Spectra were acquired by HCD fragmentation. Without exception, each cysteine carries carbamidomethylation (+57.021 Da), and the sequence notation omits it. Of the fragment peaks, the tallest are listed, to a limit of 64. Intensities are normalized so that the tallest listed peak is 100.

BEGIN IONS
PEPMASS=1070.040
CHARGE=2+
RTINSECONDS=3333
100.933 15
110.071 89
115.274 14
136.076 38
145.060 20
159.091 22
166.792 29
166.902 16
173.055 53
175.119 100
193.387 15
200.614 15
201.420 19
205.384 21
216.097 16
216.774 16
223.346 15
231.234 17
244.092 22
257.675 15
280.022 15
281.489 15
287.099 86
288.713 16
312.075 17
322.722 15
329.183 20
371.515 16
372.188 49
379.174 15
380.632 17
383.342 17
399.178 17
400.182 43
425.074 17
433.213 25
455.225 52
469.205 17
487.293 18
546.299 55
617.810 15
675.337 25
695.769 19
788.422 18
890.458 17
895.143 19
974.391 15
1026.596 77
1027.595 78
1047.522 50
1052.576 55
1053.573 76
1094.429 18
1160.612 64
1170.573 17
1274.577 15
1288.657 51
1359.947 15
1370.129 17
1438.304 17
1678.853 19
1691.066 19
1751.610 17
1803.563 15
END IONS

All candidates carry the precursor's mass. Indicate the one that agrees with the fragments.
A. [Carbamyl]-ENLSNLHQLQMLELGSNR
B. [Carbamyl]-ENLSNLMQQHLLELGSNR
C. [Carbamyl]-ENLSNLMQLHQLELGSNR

Option: A; peptide: [Carbamyl]-ENLSNLHQLQMLELGSNR.

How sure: 0.99
Matched peaks: 110.071 [immonium H] | 145.060 [a1] | 173.055 [b1] | 175.119 [y1] | 287.099 [b2] | 372.188 [a3] | 400.182 [b3] | 433.213 [y4] | 469.205 [b4-H2O] | 546.299 [y5] | 675.337 [y6] | 788.422 [y7] | 1047.522 [y9] | 1160.612 [y10] | 1288.657 [y11]